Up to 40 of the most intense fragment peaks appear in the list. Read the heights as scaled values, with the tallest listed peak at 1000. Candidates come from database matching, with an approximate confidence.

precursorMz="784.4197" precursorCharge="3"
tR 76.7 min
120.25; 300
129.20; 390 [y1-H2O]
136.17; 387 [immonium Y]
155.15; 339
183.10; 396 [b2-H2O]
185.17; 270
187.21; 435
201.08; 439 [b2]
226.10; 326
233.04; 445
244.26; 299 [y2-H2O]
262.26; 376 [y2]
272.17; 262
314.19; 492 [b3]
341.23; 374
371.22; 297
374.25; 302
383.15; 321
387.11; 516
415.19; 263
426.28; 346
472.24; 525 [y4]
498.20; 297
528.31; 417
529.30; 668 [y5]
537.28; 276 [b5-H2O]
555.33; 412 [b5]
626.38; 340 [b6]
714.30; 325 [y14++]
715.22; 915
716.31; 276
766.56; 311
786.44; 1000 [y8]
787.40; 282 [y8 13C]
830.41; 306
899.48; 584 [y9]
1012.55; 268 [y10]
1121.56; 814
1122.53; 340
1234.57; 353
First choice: EALIQALGEPGPYLLAGEGPLDK - 0.99
Modified residues: none | Elemental formula: C107H171N25O34 | Calculated mass: 2350.2420 Da | Mass error: -2.0 ppm | Backbone bonds with an ion: 11 of 22 | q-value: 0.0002 | Protein match: Hepatocyte nuclear factor 1-alpha (HNF1A, P20823) | Organism: Homo sapiens | Order not fixed by the main ion series: E1-A2, I4-Q5, L7-E9, P10-Y13, A16-E18, P20-L21, D22-K23

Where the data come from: The sample under study is from Homo sapiens. Conditions of this sample: run type: fraction series; strain: HCCLM3; material: cultured cells; health: hepatocellular carcinoma; medium: DMEM with 10% fetal bovine serum; extract: whole-cell lysate tryptic peptides, high-pH reversed-phase fractionated; fraction: 5. Proteolysis was carried out with trypsin. Instrument: Q Exactive HF; fragmentation: HCD. Expect fragment mass errors of up to 0.5 m/z.